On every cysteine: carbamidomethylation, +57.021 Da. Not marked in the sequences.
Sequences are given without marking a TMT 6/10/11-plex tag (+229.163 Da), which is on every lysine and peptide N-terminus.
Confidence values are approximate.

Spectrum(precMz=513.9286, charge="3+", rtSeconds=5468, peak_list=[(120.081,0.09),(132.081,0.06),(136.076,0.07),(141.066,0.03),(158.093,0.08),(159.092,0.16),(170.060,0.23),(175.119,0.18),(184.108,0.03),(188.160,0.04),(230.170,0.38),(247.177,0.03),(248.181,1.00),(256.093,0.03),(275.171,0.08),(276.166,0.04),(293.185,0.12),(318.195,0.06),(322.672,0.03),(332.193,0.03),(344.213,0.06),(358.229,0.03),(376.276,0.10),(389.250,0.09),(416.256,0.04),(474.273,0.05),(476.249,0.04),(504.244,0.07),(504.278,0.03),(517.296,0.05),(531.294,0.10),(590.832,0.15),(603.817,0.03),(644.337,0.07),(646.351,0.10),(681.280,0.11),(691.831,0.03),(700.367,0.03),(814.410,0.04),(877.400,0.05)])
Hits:
  YRNPVSQCMR	90%
Modified residues: only the fixed ones
Molecular formula: C61[13C]4H107N20[15N]O18S2
Calculated mass: 1538.7649 Da
Precursor error: -0.6 ppm
Matched intensity: 27%
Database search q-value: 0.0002
Precursor neutral mass: 1538.764 Da
Order not fixed by the main ion series: Y1-R2, P4-V5, S6-M9
Annotated peaks:
- 136.076: immonium Y
- 158.093: y1-NH3
- 175.119: y1
- 230.170: cleaved tag
- 275.171: b2(2+)
- 332.193: b3(2+)
- 646.351: b3-NH3
- 681.280: y5
- 877.400: y7

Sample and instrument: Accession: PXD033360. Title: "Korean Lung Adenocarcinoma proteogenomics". Sampled organism(s): Homo sapiens. Experimental condition: material: lung tissue; clinical group: never-smoker lung adenocarcinoma without EGFR or ALK alteration; extract: tryptic peptides, high-pH reversed-phase fraction, global proteome; fraction: 1. Proteolysis was carried out with trypsin. Spectra from Q Exactive, fragmentation method HCD.